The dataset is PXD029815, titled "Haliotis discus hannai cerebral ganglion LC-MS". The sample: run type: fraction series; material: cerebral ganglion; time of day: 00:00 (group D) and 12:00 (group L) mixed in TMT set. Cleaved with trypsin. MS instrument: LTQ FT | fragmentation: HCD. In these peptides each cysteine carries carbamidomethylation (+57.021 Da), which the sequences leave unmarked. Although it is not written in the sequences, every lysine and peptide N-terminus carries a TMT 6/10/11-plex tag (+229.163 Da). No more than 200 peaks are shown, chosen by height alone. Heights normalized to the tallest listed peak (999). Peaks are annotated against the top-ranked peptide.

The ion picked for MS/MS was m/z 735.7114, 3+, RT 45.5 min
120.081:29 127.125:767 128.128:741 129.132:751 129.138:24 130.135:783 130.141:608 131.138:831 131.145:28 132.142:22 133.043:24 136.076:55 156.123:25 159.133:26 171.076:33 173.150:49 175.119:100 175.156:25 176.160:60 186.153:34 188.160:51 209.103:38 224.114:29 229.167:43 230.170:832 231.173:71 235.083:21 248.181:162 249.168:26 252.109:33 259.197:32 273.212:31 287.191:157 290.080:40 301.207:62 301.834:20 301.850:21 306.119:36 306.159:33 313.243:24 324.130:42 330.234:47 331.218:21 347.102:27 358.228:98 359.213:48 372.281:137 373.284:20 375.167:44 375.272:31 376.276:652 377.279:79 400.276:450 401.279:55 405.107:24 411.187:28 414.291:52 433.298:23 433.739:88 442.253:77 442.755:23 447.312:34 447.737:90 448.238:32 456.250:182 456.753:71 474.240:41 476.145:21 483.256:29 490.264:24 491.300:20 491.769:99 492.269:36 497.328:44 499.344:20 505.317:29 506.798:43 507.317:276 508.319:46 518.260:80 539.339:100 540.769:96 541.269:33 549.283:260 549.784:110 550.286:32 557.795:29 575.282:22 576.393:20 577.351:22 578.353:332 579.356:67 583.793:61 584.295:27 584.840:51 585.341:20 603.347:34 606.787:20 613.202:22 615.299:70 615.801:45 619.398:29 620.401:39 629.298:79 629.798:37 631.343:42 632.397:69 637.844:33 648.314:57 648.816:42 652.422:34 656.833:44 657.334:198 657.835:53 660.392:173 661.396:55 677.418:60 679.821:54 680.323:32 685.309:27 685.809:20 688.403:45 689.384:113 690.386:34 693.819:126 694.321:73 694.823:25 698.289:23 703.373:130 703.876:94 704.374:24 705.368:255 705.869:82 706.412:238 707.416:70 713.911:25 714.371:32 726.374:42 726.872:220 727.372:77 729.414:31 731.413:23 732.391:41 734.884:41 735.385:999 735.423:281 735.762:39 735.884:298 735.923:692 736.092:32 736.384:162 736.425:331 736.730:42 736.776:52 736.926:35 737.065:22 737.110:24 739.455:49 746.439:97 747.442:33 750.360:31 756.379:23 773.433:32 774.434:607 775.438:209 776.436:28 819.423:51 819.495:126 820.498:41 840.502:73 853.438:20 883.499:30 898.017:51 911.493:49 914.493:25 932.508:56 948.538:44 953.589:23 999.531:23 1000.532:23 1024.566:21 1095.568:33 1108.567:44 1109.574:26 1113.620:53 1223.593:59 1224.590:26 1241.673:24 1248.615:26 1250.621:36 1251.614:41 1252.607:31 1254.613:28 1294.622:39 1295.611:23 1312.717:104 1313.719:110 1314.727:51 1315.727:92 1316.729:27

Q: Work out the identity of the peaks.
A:
ion	m/z
y1 +K	376.276
y2 +M	507.317
y3 +A	578.353
y4 +Q	706.412
y5 +I	819.495
y6 +E	948.538
y7 +C	1108.567
y8 +N[+0.9840]	1223.593
y9 +A	1294.622
b1 +G	287.191
b2 +L	400.276
b3 +P	497.328
b4 +Y	660.392
b5 +N	774.434
b6 +H	911.493
b6++	456.250
b7++ +A	491.769
b8++ +N[+0.9840]	549.283
b9++ +C	629.298
b10++ +E	693.819
b11++ +I	750.360
y4-H2O	688.403
y4-NH3	689.384
b6-NH3++	447.737
b7-NH3++	483.256
b8-NH3++	540.769
b10-NH3++	685.309
a1	259.197
a2	372.281
a4	632.397
a5	746.439
a6	883.499
int. HA	209.103
int. NH-CO	224.114
int. NH	252.109
int. CE	290.080
int. HAN[+0.9840]	324.130
int. AN[+0.9840]C	347.102
int. PYN	375.167
int. N[+0.9840]CE	405.107
int. AN[+0.9840]CE	476.145
int. PYNHAN[+0.9840]	698.289
immonium C(cam)	133.043
immonium Y	136.076
whole tag	230.170
reporter	127.125
reporter	128.128
reporter	129.132
reporter	129.138
reporter	130.135
reporter	130.141
reporter	131.138
reporter	131.145
reporter 13C	132.142
whole tag 13C	231.173
a2 13C	373.284
y1 13C	377.279
b2 13C	401.279
b6-NH3++ 13C	448.238
b6++ 13C	456.753
b7++ 13C	492.269
y2 13C	508.319
b8-NH3++ 13C	541.269
b8++ 13C	549.784
b8++ 13C2	550.286
y3 13C	579.356
b9++ 13C	629.798
b4 13C	661.396
b10-NH3++ 13C	685.809
y4-NH3 13C	690.386
b10++ 13C	694.321
b10++ 13C2	694.823
y4 13C	707.416
a5 13C	747.442
b5 13C	775.438
b5 13C2	776.436
y5 13C	820.498
y7 13C	1109.574
y8 13C	1224.590

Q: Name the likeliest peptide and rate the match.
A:
#1 GLPYNHAN[+0.9840]CEIQAMK | 99%

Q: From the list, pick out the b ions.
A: b1, b2, b3, b4, b5, b6, b7, b8, b9, b10 and b11.